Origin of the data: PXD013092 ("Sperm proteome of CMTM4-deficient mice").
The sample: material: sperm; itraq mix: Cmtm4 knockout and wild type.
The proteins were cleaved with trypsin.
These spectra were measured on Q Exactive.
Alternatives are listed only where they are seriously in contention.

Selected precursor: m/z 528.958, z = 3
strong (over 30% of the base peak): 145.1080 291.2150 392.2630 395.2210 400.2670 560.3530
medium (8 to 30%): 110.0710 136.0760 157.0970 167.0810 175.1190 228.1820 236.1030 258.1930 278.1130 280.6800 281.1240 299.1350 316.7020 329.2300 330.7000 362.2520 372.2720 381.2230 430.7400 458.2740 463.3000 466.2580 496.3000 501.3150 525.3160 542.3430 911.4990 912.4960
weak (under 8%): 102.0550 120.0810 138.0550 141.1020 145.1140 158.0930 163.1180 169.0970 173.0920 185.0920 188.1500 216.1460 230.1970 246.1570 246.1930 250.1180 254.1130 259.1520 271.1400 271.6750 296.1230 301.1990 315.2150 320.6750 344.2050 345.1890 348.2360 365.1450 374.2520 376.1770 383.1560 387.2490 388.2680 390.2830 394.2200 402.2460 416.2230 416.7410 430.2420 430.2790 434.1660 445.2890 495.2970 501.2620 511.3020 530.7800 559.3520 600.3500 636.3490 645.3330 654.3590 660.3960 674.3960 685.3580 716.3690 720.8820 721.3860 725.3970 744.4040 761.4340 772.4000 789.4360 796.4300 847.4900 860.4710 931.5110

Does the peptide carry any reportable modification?
Yes, an iTRAQ 4-plex tag on the N-terminus, an iTRAQ 4-plex tag on K2 and an iTRAQ 4-plex tag on K10.

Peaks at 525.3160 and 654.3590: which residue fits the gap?
The observed gap, 129.0430, agrees with the residue mass of glutamate (E), 129.0426.

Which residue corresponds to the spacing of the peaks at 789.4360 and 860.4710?
Taking the difference yields 71.0350, in agreement with alanine (A), residue mass 71.0371.

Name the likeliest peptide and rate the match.
1. (itraq4)-NK(itraq4)EEAAEYAK(itraq4), very high, 99%

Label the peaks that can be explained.
* 102.0550 = E immonium
* 136.0760 = Y immonium
* 145.1080 = whole tag
* 259.1520 = b1
* 291.2150 = y1
* 330.7000 = b3++
* 362.2520 = y2
* 395.2210 = b4++
* 430.7400 = b5++
* 466.2580 = b6++
* 525.3160 = y3
* 530.7800 = b7++
* 636.3490 = y4-H2O
* 654.3590 = y4
* 660.3960 = b3
* 725.3970 = y5
* 789.4360 = b4
* 796.4300 = y6
* 860.4710 = b5
* 931.5110 = b6

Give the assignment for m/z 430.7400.
Identity of m/z 430.7400: b5++ - the first 5 residues (NKEEA), charge 2+.